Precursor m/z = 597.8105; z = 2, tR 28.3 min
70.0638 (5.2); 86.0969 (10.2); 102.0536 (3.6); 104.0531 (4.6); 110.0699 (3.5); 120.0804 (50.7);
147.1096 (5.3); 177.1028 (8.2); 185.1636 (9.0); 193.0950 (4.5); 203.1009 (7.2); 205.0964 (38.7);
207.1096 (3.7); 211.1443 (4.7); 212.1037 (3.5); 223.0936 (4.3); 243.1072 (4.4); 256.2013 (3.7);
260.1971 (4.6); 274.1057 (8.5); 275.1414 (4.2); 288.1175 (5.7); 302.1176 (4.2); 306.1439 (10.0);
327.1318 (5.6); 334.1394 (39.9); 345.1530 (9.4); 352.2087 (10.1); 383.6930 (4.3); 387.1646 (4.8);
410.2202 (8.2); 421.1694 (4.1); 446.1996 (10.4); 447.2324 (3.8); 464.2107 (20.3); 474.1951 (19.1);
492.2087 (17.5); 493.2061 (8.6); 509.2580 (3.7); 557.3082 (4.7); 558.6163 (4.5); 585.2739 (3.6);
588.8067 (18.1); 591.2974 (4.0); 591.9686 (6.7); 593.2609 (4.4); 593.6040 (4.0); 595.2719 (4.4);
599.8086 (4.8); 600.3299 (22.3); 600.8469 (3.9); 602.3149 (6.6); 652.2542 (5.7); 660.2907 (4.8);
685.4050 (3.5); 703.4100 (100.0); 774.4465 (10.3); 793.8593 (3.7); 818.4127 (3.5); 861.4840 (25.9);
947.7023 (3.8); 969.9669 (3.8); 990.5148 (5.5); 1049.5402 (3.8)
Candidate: FGESAPAGALFK
Estimated probability: 0.90
Elemental formula: C56H83N13O16
Backbone bonds with an ion: 6 of 11
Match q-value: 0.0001
Precursor neutral mass: 1193.606 Da
Peak identities: 70.06 [imm(P)]; 86.10 [imm(L/I)]; 102.05 [imm(E)]; 120.08 [imm(F)]; 147.11 [y1+]; 177.10 [a2+]; 205.10 [b2+]; 288.12 [internal-ESA]; 306.14 [a3+]; 334.14 [b3+]; 352.21 [y7++]; 421.17 [b4+]; 464.21 [a5+]; 474.20 [b5-H2O+]; 492.21 [b5+]; 557.31 [internal-PAGALF]; 588.81 [parent-H2O++]; 660.29 [b7+]; 703.41 [y7+]; 774.45 [y8+]; 861.48 [y9+]; 990.51 [y10+]

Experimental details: Taxonomy: Methylotuvimicrobium alcaliphilum 20Z. Batch cultures in 10 ml Pi medium (3% NaCl) under methane:air at 30°C; cells harvested at 24 and 48 h, stored at −80°C; whole-proteome digestion and LC-MS/MS per published protocol; label-free NSAF quantification. Conditions of this sample: material: cells; medium: Pi medium with methane. Proteins were digested with trypsin. Instrument used: 6550 iFunnel Q-TOF LC/MS.